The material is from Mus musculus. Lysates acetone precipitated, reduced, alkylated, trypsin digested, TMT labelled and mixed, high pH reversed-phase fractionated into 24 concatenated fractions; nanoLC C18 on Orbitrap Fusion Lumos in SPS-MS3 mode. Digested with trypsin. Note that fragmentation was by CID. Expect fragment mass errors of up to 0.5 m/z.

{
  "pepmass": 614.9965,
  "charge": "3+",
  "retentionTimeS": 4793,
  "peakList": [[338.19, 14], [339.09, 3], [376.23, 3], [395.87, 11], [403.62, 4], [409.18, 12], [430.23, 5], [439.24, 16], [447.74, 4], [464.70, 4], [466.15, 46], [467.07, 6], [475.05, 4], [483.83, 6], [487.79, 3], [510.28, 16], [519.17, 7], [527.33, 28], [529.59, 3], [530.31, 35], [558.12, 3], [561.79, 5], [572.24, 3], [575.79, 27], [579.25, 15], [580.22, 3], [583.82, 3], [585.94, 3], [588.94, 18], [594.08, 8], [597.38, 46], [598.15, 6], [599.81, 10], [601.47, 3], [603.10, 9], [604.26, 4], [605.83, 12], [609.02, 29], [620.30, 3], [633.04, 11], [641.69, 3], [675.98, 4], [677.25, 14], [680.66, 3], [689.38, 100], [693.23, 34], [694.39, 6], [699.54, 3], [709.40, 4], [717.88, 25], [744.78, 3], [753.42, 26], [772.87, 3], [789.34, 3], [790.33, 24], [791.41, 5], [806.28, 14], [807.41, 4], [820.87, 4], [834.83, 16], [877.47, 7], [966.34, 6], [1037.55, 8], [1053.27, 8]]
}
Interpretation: (+229.16)-YNLGISC(+57.02)INLGAYR
Estimated probability: 99%
Competing matches: none
Mods: a TMT 6/10/11-plex tag on the N-terminus and carbamidomethylation on C7; Molecular formula: C79[13C]4H132N21[15N]O23S; Monoisotopic mass: 1841.9661 Da; Explained intensity: 71%; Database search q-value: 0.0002; Source protein: PEX5-related protein (Pex5l, Q8C437); Position in protein: 487-500; Organism: Mus musculus; Measured neutral mass: 1841.968 Da
Peaks accounted for: 338.19 = y2 | 395.87 = b5++ | 403.62 = y7++ | 409.18 = y3 | 439.24 = b6++ | 466.15 = y4 | 467.07 = y4 isotope | 483.83 = y8++ | 510.28 = b7-H2O++ | 527.33 = y9++ | 575.79 = b8++ | 579.25 = y5 | 580.22 = y5 isotope | 583.82 = y10++ | 609.02 = parent-H2O+++ | 620.30 = b3 | 633.04 = b9++ | 677.25 = b4 | 689.38 = b10++ | 693.23 = y6 | 694.39 = y6 isotope | 717.88 = b11++ | 753.42 = b12++ | 789.34 = y7-NH3 | 790.33 = b5 | 791.41 = b5 isotope | 806.28 = y7 | 807.41 = y7 isotope | 834.83 = b13++ | 877.47 = b6 | 966.34 = y8 | 1037.55 = b7 | 1053.27 = y9